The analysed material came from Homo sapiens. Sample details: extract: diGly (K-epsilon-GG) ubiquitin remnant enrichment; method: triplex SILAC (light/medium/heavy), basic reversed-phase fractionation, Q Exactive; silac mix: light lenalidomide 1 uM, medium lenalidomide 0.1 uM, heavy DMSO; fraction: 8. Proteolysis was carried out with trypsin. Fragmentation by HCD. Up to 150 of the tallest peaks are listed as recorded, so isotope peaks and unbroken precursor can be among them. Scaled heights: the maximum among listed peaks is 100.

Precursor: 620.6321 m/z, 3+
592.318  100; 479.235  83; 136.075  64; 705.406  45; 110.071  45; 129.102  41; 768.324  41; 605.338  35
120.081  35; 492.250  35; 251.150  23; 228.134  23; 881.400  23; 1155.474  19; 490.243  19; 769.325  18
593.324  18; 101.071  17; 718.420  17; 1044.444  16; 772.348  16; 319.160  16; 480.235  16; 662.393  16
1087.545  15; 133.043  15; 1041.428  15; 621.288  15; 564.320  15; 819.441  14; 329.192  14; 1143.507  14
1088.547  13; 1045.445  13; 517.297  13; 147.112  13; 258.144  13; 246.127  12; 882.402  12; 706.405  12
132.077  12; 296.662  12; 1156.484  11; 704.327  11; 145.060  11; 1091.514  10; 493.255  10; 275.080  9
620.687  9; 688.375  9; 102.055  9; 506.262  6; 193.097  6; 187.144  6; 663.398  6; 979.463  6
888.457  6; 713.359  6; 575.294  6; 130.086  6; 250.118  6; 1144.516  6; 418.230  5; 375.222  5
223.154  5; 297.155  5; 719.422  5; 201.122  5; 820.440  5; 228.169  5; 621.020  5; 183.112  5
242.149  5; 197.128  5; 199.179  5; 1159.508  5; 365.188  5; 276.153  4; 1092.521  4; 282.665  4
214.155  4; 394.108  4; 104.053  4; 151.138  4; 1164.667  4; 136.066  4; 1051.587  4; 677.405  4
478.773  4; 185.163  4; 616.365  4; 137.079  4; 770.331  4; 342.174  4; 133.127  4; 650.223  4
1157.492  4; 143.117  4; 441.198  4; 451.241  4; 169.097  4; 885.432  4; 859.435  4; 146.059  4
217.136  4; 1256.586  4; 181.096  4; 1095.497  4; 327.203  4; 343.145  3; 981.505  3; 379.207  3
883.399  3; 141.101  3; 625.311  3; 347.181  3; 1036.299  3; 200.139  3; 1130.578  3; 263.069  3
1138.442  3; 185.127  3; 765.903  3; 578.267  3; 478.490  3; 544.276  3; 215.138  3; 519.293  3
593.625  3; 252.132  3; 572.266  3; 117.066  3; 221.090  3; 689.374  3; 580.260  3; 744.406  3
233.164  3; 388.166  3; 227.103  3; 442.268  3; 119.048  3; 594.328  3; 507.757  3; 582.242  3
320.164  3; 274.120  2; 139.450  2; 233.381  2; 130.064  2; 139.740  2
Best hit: HLNNLLNC[+57.0215]IM[+15.9949]DMVEK - 95%
Formula: C77H130N22O25S3
Calculated mass: 1858.8740 Da
Error: +0.3 ppm
Matched intensity: 53%
Bonds covered: 12 of 14
Protein: Protein CBFA2T3 (CBFA2T3, O75081)
Protein positions: 398-412
Protein's organism: Homo sapiens
Order taken from the database: H1-L2, M10-D11
Ion assignments: immonium E at 102.055 | immonium M at 104.053 | immonium H at 110.071 | y1-H2O at 129.102 | y1-NH3 at 130.086 | immonium C(cam) at 133.043 | y1 at 147.112 | int(LN-CO) at 200.139 | a2 at 223.154 | int(LN) at 228.134 | int(C[+57.0215]I-CO) at 246.127 | b2 at 251.150 | y2-H2O at 258.144 | int(M[+15.9949]D) at 263.069 | int(C[+57.0215]I) at 274.120 | int(NC[+57.0215]) at 275.080 | y2 at 276.153 | b5^2 at 296.662 | int(LNN) at 342.174 | b3-H2O at 347.181 | b3 at 365.188 | y3 at 375.222 | int(LNC[+57.0215]) at 388.166 | int(M[+15.9949]DM) at 394.108 | a4 at 451.241 | b4 at 479.235 | b4 isotope at 480.235 | b8^2 at 490.243 | y4 at 506.262 | a5 at 564.320 | b5-NH3 at 575.294 | b5 at 592.318 | b5 isotope at 593.324 | b5 2nd isotope at 594.328 | a6 at 677.405 | b6-NH3 at 688.375 | b6-NH3 isotope at 689.374 | y6-CH4SO at 704.327 | b6 at 705.406 | b6 isotope at 706.405 | y6 at 768.324 | y6 isotope at 769.325 | y6 2nd isotope at 770.331 | b7 at 819.441 | b7 isotope at 820.440 | y7 at 881.400 | y7 isotope at 882.402 | y7 2nd isotope at 883.399 | b8 at 979.463 | y8 at 1041.428 | y9-NH3 at 1138.442 | y9 at 1155.474 | y9 isotope at 1156.484 | y9 2nd isotope at 1157.492
Likely interfering peptide: SGGGDWHIAYVLLYGPR (3+, m/z 620.99): b2 at 145.060 | y3 at 329.192 | y5 at 605.338 | y6 at 718.420 | b10 at 1044.444 | y9 at 1051.587 | y10 at 1164.667